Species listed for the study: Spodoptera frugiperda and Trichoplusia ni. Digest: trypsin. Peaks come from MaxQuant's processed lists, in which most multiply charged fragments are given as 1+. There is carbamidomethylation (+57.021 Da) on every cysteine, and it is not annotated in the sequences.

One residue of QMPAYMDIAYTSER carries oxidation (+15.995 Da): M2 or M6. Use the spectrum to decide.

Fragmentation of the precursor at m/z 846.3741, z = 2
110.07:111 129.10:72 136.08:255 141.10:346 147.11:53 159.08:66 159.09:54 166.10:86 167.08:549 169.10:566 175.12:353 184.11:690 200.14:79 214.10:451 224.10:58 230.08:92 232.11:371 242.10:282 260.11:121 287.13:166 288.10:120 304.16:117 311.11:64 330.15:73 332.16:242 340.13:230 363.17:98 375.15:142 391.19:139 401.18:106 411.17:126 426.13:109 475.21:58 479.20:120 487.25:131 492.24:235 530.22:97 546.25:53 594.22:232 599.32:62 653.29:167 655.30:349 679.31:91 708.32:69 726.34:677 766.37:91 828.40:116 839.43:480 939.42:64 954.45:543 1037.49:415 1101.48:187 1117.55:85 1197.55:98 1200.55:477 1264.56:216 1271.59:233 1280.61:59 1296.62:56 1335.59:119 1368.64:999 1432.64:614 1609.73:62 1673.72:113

Looking at y9+ at 1101.48, y10+ at 1264.56 and y12+ at 1432.64, the match is with M6, not with M2. The modification is assigned to M6: QMPAYM(ox)DIAYTSER.

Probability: 99%
What each peak is:
mz,ion
175.12,y1+
304.16,y2+
391.19,y3+
492.24,y4+
655.30,y5+
726.34,y6+
839.43,y7+
954.45,y8+
1101.48,y9+
1264.56,y10+
1335.59,y11+
1432.64,y12+
260.11,b2+
287.13,y2-NH3+
475.21,y4-NH3+
1037.49,y9-CH4SO+
1200.55,y10-CH4SO+
1271.59,y11-CH4SO+
1368.64,y12-CH4SO+
242.10,b2-H2O+
340.13,b3-NH3+
411.17,b4-NH3+
232.11,a2+
141.10,int(PA-CO)
169.10,int(PA)
311.11,int(YM(ox))
332.16,int(PAY)
426.13,int(YM(ox)D)
479.20,int(PAYM(ox))
594.22,int(PAYM(ox)D)
136.08,immonium Y